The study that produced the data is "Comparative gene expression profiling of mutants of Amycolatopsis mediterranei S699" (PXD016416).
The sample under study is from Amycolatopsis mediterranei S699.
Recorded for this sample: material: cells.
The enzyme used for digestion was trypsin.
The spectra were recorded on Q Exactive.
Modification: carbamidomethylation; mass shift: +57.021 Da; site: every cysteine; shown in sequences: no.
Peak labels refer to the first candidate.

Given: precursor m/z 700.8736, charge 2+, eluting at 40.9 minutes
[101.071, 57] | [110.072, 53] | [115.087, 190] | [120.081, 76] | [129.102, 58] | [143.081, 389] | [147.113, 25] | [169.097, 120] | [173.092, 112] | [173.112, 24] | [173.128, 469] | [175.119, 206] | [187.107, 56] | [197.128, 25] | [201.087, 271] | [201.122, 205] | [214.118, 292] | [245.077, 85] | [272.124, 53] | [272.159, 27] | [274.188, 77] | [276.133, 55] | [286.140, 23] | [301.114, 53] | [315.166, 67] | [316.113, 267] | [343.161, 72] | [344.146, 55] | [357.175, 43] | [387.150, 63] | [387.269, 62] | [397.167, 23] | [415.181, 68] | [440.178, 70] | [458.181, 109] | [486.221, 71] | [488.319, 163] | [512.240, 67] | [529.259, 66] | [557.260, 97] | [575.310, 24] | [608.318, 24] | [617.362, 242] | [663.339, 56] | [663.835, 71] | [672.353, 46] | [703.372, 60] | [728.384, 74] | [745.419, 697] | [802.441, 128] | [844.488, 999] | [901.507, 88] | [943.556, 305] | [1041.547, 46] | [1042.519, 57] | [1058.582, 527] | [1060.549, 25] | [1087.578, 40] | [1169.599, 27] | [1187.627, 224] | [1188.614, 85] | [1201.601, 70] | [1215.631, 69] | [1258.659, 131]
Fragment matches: 101.071: imm. Q | 115.087: a2+ | 143.081: b2+ | 173.092: internal AE-CO | 175.119: y1+ | 201.087: internal AE | 214.118: b3+ | 245.077: internal ED | 272.124: internal AAE | 274.188: y2+ | 315.166: a4+ | 316.113: internal AED | 343.161: b4+ | 344.146: internal EDV | 357.175: internal VQE | 387.150: internal AAED | 387.269: y3+ | 415.181: internal AEDV | 440.178: b5-H2O+ | 488.319: y4+ | 529.259: a6+ | 557.260: b6+ | 617.362: y5+ | 745.419: y6+ | 844.488: y7+ | 943.556: y8+ | 1041.547: y9-NH3+ | 1058.582: y9+ | 1187.627: y10+ | 1258.659: y11+
Candidate sequences:
1. AAAEDVVQETLVR - secure, 99%
Chemical formula: C59H101N17O22; Mass error: +1.4 ppm; Organism: Amycolatopsis mediterranei; Order not fixed by the main ion series: none